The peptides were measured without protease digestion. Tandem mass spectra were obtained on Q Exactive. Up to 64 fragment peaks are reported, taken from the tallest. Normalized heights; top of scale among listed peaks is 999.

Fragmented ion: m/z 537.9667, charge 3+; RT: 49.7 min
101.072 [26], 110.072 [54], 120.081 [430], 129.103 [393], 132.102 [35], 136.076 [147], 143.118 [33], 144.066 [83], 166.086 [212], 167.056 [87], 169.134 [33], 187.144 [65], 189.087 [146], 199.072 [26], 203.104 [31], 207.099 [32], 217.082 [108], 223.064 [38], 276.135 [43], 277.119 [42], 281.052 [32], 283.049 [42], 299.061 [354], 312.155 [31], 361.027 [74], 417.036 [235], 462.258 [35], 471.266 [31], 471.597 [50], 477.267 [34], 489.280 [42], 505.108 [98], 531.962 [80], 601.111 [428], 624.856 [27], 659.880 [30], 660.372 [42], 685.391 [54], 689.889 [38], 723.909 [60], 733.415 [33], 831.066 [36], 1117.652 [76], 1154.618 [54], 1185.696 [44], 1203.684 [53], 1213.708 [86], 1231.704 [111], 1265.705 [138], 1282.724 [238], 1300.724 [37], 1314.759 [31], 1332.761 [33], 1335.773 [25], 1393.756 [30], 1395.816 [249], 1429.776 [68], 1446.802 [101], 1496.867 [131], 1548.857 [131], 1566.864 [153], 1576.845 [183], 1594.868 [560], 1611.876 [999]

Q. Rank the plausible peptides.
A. DTIKNLVRKYSQF, probability 99%

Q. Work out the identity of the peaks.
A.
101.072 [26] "imm. Q", 110.072 [54] "?", 120.081 [430] "imm. F", 129.103 [393] "?", 132.102 [35] "?", 136.076 [147] "imm. Y", 143.118 [33] "?", 144.066 [83] "?", 166.086 [212] "y1", 167.056 [87] "?", 169.134 [33] "?", 187.144 [65] "?", 189.087 [146] "a2", 199.072 [26] "b2-H2O", 203.104 [31] "?", 207.099 [32] "?", 217.082 [108] "b2", 223.064 [38] "?", 276.135 [43] "y2-H2O", 277.119 [42] "y2-NH3", 281.052 [32] "?", 283.049 [42] "?", 299.061 [354] "?", 312.155 [31] "b3-H2O", 361.027 [74] "?", 417.036 [235] "?", 462.258 [35] "?", 471.266 [31] "?", 471.597 [50] "?", 477.267 [34] "?", 489.280 [42] "?", 505.108 [98] "?", 531.962 [80] "p-H2O³⁺", 601.111 [428] "?", 624.856 [27] "?", 659.880 [30] "b11²⁺", 660.372 [42] "?", 685.391 [54] "b6", 689.889 [38] "y11-NH3²⁺", 723.909 [60] "b12²⁺", 733.415 [33] "?", 831.066 [36] "?", 1117.652 [76] "?", 1154.618 [54] "y9", 1185.696 [44] "?", 1203.684 [53] "?", 1213.708 [86] "b10-H2O", 1231.704 [111] "b10", 1265.705 [138] "y10-NH3", 1282.724 [238] "y10", 1300.724 [37] "b11-H2O", 1314.759 [31] "?", 1332.761 [33] "?", 1335.773 [25] "?", 1393.756 [30] "?", 1395.816 [249] "y11", 1429.776 [68] "b12-NH3", 1446.802 [101] "b12", 1496.867 [131] "y12", 1548.857 [131] "?", 1566.864 [153] "?", 1576.845 [183] "?", 1594.868 [560] "?", 1611.876 [999] "?"

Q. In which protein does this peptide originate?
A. Endoplasmin (Hsp90b1, P08113), residues 262 to 274.